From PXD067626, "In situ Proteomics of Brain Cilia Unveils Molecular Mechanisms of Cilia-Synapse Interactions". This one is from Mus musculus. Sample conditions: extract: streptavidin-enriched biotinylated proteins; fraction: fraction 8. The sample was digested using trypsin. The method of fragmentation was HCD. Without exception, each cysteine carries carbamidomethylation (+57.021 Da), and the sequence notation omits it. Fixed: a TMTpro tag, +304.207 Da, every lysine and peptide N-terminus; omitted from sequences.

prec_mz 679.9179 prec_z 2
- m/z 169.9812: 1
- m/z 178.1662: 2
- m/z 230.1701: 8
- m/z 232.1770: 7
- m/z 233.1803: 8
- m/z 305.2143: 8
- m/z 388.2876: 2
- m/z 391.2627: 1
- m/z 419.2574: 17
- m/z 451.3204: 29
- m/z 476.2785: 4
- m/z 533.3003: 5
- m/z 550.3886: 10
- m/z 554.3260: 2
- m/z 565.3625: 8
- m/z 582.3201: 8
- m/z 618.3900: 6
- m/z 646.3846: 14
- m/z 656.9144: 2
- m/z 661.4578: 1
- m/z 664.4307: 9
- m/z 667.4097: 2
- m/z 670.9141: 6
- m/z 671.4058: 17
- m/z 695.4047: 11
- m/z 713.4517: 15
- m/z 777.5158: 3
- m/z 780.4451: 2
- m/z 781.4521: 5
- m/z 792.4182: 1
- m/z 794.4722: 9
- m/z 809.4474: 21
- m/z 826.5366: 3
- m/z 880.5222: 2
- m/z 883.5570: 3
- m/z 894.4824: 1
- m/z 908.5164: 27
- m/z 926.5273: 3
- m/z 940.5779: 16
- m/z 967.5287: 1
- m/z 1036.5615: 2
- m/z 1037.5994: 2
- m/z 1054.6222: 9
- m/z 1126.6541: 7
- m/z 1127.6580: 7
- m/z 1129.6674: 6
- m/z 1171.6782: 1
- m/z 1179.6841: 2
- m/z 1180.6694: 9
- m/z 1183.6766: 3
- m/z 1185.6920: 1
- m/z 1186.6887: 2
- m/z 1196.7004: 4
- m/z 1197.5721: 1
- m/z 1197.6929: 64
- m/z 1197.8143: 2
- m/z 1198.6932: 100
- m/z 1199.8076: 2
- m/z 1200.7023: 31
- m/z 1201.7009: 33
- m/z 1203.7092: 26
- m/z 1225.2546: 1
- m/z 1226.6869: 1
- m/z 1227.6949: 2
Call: NGGLYVK 0.99
Precursor error: -0.2 ppm
Matched intensity: 34%
Backbone bonds with an ion: 6 of 6
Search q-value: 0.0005
Protein: Uncharacterized aarF domain-containing protein kinase 5 (Adck5, Q80V03)
Organism: Mus musculus
Observed mass: 1357.821 Da
Residues whose order the peaks leave open: none
Explained peaks: 305.2143 -> intact tag, 391.2627 -> a1, 419.2574 -> b1, 451.3204 -> y1, 476.2785 -> b2, 533.3003 -> b3, 550.3886 -> y2, 618.3900 -> a4, 646.3846 -> b4, 670.9141 -> prec-H2O^2+, 671.4058 -> prec-NH3^2+, 713.4517 -> y3, 781.4521 -> a5, 792.4182 -> b5-NH3, 809.4474 -> b5, 826.5366 -> y4, 880.5222 -> a6, 883.5570 -> y5, 908.5164 -> b6, 940.5779 -> y6